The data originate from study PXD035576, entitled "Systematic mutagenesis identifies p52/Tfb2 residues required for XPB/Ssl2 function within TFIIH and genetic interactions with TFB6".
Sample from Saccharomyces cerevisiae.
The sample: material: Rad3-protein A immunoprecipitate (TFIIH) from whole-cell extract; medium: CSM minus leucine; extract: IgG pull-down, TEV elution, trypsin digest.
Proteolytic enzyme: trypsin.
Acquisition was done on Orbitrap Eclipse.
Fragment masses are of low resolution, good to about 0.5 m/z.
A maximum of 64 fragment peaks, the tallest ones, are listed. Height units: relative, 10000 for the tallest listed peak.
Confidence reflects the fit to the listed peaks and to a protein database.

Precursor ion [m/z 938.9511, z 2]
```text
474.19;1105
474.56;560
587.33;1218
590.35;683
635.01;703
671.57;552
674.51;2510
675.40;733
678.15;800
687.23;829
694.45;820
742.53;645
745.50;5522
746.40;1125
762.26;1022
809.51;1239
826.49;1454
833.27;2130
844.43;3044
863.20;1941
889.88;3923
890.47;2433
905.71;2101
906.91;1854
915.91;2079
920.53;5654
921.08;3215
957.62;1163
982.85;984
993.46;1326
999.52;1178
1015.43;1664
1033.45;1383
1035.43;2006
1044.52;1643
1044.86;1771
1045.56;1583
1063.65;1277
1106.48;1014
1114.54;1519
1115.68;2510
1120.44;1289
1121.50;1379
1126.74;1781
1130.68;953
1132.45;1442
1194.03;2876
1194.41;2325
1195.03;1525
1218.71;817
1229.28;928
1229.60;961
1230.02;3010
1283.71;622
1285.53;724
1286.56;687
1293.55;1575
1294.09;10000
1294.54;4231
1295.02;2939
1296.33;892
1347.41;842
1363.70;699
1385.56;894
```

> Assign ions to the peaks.
474.19 y4 | 587.33 y5 | 674.51 y6 | 675.40 y6 isotope | 745.50 y7 | 746.40 y7 isotope | 762.26 b7 | 826.49 y8-H2O | 833.27 b8 | 844.43 y8 | 889.88 y17++ | 920.53 b9 | 957.62 y9 | 1015.43 b10-H2O | 1033.45 b10 | 1044.86 y10 | 1114.54 b11-H2O | 1115.68 y11 | 1132.45 b11 | 1385.56 b14-H2O

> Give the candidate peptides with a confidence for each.
VDDEGDMASLVASIVEAR
Confidence: very high, 99%
Other contenders: none

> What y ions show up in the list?
y4, y5, y6, y7, y8, y9, y10, y11 and y17.

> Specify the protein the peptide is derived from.
General transcription and DNA repair factor IIH subunit SSL1 (SSL1, Q04673), residues 89 to 106.

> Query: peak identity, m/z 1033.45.
You are looking at b10 at m/z 1033.45, which corresponds to the first 10 residues (VDDEGDMASL), charge 1+.

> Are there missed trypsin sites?
None were missed.